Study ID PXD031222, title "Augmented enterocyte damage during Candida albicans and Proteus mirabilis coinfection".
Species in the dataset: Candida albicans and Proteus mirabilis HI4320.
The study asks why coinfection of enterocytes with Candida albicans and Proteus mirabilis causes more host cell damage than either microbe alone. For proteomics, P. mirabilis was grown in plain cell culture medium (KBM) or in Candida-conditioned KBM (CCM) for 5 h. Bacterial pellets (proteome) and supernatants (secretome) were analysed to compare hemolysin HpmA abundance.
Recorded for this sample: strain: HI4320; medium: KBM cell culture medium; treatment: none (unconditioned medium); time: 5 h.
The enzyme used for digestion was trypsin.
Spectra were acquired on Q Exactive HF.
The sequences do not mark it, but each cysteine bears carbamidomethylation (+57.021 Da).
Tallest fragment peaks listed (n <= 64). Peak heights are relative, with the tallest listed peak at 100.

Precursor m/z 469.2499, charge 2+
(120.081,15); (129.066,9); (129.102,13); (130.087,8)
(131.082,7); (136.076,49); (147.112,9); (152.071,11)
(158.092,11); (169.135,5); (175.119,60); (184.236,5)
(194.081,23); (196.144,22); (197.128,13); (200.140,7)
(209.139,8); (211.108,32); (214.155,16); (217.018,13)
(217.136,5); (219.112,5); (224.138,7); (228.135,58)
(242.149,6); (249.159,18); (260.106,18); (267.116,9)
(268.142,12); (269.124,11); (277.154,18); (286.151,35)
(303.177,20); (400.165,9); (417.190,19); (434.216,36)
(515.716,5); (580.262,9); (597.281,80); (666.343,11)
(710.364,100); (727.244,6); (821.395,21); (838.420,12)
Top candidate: VQIYMQR (99%)
Protein: Stringent starvation protein A (sspA, B4EXM1)
Position in protein: 183-189
Termini: one end was not made by the enzyme
What each peak is:
(120.081,15) ?; (129.066,9) ?; (129.102,13) ?; (130.087,8) ?
(131.082,7) ?; (136.076,49) Imm-Y; (147.112,9) ?; (152.071,11) ?
(158.092,11) y1-NH3+; (169.135,5) ?; (175.119,60) y1+; (184.236,5) ?
(194.081,23) ?; (196.144,22) ?; (197.128,13) ?; (200.140,7) a2+
(209.139,8) ?; (211.108,32) b2-NH3+; (214.155,16) internal-QI-CO; (217.018,13) ?
(217.136,5) ?; (219.112,5) ?; (224.138,7) ?; (228.135,58) b2+
(242.149,6) internal-QI; (249.159,18) internal-IY-CO; (260.106,18) internal-MQ; (267.116,9) ?
(268.142,12) ?; (269.124,11) ?; (277.154,18) internal-IY; (286.151,35) y2-NH3+
(303.177,20) y2+; (400.165,9) ?; (417.190,19) y3-NH3+; (434.216,36) y3+
(515.716,5) ?; (580.262,9) y4-NH3+; (597.281,80) y4+; (666.343,11) ?
(710.364,100) y5+; (727.244,6) ?; (821.395,21) y6-NH3+; (838.420,12) y6+